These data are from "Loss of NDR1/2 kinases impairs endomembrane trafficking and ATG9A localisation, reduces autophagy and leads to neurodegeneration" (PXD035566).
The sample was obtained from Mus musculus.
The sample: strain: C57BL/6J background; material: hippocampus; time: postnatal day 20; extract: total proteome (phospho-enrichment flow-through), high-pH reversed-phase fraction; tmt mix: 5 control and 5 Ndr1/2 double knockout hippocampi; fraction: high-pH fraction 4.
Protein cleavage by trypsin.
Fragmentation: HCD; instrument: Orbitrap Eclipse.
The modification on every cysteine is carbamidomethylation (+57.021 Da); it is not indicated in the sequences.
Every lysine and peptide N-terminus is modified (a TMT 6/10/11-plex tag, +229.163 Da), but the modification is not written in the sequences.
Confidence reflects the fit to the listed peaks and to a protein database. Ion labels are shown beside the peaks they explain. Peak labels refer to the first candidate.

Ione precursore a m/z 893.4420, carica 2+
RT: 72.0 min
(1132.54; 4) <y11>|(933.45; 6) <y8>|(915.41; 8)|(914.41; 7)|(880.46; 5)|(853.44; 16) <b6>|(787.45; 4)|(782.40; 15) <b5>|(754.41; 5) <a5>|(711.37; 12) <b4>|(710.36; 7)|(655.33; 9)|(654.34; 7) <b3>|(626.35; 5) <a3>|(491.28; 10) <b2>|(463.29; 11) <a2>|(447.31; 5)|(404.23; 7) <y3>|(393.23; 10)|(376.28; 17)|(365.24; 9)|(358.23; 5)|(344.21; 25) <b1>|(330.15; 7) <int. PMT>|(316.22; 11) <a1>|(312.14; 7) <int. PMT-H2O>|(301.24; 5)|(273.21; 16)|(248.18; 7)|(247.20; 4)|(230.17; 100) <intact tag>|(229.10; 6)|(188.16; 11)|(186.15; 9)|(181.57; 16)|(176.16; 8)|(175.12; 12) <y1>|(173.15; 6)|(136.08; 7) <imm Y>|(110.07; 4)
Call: NFYGAAPMTAETQR
Posterior probability: 99%
Other possibilities: none close
PTMs: only the fixed ones | Chemical formula: C75[13C]4H121N20[15N]O24S | Precursor mass error: -1.3 ppm | Share of listed intensity explained: 60% | Bond coverage: 8 of 13 | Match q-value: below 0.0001 | Organism: Mus musculus | Measured neutral mass: 1784.869 Da